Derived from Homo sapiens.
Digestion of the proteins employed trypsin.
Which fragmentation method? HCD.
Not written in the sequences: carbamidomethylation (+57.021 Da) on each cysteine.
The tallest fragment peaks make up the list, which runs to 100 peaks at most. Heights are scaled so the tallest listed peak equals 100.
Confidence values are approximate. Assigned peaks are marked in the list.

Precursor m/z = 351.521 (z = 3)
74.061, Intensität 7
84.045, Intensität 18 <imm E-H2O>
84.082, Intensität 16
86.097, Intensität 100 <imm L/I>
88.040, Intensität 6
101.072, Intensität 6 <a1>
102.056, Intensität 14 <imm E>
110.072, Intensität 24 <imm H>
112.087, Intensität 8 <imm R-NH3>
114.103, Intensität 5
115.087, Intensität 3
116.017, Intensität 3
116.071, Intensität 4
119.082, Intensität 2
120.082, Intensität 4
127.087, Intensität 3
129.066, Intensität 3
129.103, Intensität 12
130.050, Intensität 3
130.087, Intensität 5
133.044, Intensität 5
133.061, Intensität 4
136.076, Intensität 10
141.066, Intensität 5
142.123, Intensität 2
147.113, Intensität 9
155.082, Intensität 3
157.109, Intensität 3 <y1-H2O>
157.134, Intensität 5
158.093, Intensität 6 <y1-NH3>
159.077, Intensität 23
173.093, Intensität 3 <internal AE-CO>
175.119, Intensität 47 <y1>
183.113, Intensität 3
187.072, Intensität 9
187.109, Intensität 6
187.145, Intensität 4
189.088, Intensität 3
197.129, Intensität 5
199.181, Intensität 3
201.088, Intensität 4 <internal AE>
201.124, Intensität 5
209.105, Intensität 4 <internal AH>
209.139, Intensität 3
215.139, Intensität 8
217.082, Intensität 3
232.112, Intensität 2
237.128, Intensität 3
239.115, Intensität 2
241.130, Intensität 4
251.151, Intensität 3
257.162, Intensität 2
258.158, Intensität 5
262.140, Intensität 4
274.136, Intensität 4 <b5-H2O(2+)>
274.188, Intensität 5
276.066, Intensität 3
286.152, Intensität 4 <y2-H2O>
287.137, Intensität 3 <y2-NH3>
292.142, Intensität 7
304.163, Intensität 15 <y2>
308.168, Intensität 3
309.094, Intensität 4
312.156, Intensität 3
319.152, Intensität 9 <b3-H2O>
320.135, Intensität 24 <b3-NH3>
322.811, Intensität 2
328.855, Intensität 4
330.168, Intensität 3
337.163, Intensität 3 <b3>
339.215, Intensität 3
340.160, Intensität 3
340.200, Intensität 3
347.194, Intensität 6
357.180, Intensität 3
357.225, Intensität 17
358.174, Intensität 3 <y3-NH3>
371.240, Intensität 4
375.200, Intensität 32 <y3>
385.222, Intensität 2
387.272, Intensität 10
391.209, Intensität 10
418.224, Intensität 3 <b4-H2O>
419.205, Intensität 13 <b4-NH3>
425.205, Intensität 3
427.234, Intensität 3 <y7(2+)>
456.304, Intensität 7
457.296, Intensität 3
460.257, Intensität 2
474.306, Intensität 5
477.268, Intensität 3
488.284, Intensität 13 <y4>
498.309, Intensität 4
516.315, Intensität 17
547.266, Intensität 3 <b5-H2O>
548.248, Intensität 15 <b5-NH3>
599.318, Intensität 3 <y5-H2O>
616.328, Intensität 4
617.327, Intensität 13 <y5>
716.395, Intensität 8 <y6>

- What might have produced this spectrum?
  1. QAHVELAER [99%]

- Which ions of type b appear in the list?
  b3.

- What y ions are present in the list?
  y1, y2, y3, y4, y5, y6 and y7.

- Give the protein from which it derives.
  DNA polymerase delta catalytic subunit (POLD1, P28340), residues 898 to 906.

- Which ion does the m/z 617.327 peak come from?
  The peak at m/z 617.327 is assigned to y5, which represents the last 5 residues (ELAER), charge 1+.